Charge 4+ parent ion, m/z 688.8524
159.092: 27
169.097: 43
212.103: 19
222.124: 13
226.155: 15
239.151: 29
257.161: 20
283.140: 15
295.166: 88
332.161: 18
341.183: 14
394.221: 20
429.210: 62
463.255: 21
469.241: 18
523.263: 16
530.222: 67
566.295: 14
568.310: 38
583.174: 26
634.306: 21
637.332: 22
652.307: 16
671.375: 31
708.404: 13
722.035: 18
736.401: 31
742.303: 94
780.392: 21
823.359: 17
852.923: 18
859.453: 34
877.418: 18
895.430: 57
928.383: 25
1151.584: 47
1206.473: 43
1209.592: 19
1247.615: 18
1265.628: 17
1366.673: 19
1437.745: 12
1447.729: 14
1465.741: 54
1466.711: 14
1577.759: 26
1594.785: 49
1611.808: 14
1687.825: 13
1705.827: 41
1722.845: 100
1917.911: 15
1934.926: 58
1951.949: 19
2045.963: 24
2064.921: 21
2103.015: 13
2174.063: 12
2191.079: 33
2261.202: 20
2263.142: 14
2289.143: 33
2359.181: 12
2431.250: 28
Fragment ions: [(295.166, "y2+"), (463.255, "y4+"), (2359.181, "y21+"), (257.161, "b2+"), (394.221, "b3+"), (523.263, "b4+"), (652.307, "b5+"), (895.430, "b7+"), (1151.584, "b9+"), (1265.628, "b10+"), (1366.673, "b11+"), (1465.741, "b12+"), (1594.785, "b13+"), (1722.845, "b14+"), (1934.926, "b16+"), (2191.079, "b19+"), (239.151, "b2-H2O+"), (877.418, "b7-H2O+"), (1247.615, "b10-H2O+"), (1447.729, "b12-H2O+"), (1577.759, "b13-NH3+"), (1705.827, "b14-NH3+"), (852.923, "b14-H2O++"), (1917.911, "b16-NH3+"), (2103.015, "b18-NH3+"), (2174.063, "b19-NH3+"), (1437.745, "a12+"), (169.097, "internal PA"), (332.161, "internal PAY"), (341.183, "internal PDK"), (469.241, "internal QPDK"), (568.310, "internal PDKGAV")]
Top hit: KQHEEKDQKNTVEQPDKGAVPAYL (prob. 0.99)
Modifications: none
Calculated mass: 2751.3828 Da
Precursor error: -0.8 ppm
Bonds covered: 15 of 23
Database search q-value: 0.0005
Taxon: Caenorhabditis elegans
Residues the ladder does not order: K1-Q2, K6-D7, Q8-K9, P15-D16, K17-A19, P21-A22, Y23-L24

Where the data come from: The analysed material came from Caenorhabditis elegans. Sample details: strain: syp-4::ha(ie29); gfp::cosa-1(meIs8); genotype: HA-tagged SYP-4, GFP-tagged COSA-1; material: meiotic nuclei from germline; time: young adult (48 hours after L1); medium: peptone-enriched nematode growth medium with E. coli OP50; treatment: bait: anti-HA antibody (SYP-4::HA); extract: anti-HA immunoprecipitation, in-gel digestion. The protease here was chymotrypsin.